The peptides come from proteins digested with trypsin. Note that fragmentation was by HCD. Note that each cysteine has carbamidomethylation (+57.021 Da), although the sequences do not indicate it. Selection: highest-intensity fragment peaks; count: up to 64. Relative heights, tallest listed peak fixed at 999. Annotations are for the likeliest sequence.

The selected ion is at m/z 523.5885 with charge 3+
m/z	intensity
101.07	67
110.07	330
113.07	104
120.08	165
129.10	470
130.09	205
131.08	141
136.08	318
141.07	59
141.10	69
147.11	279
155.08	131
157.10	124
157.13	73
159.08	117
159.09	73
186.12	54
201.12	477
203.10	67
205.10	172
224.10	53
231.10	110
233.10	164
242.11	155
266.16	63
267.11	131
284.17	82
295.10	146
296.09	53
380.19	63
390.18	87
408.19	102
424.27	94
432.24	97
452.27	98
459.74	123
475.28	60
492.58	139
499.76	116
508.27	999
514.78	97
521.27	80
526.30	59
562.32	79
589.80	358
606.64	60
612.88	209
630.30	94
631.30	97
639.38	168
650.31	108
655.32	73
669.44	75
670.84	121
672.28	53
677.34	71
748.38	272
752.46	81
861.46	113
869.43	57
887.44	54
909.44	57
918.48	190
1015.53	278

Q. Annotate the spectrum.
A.
- 147.11: y1 +K
- 562.32: y4 +RMQ
- 677.34: y5 +D
- 748.38: y6 +A
- 861.46: y7 +I
- 918.48: y8 +G
- 459.74: y8^2
- 1015.53: y9 +P
- 508.27: y9^2
- 589.80: y10^2 +Y
- 655.32: y11^2 +M
- 159.08: b2 +GT
- 129.10: y1-H2O
- 130.09: y1-NH3
- 141.07: b2-H2O
- 242.11: b3-H2O
- 131.08: a2
- 155.08: int(PG)
- 203.10: int(TT)
- 205.10: int(TM-CO)
- 233.10: int(TM)
- 101.07: Imm-Q
- 136.08: Imm-Y

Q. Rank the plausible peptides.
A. GTTMYPGIADRMQK
ID confidence: very strong, 99%

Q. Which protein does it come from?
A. Actin, cytoplasmic 2 (ACTG1, P63261), residues 302 to 315; the same sequence is also encoded elsewhere (other genes: 5).

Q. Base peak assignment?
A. The peak at m/z 508.27 is y9^2: the last 9 residues (PGIADRMQK), charge 2+.